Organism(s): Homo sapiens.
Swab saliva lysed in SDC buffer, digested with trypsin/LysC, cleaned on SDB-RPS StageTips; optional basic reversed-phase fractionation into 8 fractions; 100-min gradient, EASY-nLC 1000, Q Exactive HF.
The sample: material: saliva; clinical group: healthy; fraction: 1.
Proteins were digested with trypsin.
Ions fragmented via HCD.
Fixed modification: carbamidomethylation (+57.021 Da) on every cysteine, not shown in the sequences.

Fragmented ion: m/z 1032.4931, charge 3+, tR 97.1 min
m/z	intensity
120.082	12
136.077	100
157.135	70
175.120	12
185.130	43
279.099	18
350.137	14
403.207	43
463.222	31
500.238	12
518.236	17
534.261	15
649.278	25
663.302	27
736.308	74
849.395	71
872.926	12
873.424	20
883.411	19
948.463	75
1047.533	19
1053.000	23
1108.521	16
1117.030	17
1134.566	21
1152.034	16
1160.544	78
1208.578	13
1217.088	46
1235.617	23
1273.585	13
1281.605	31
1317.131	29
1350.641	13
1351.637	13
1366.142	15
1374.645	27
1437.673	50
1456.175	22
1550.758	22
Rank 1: [+43.0058]-VLYDAELSQMQTHVSDTSVVLSMDNNR 0.95
Modifications: carbamylation on the N-terminus; Elemental formula: C128H207N37O48S2; Intensity explained: 56%; Precursor neutral mass: 3094.457 Da; Order taken from the database: V1-D4, A5-V14
Interpreted peaks: 136.077 is imm. Y; 175.120 is y1; 279.099 is YD internal; 350.137 is YDA internal; 403.207 is y3; 463.222 is LYDA internal; 518.236 is y4; 534.261 is b4; 649.278 is y5; 736.308 is y6; 849.395 is y7; 873.424 is b15²⁺; 948.463 is y8; 1047.533 is y9; 1134.566 is y10; 1235.617 is y11; 1281.605 is y23²⁺; 1350.641 is y12; 1351.637 is y12 iso1; 1437.673 is y13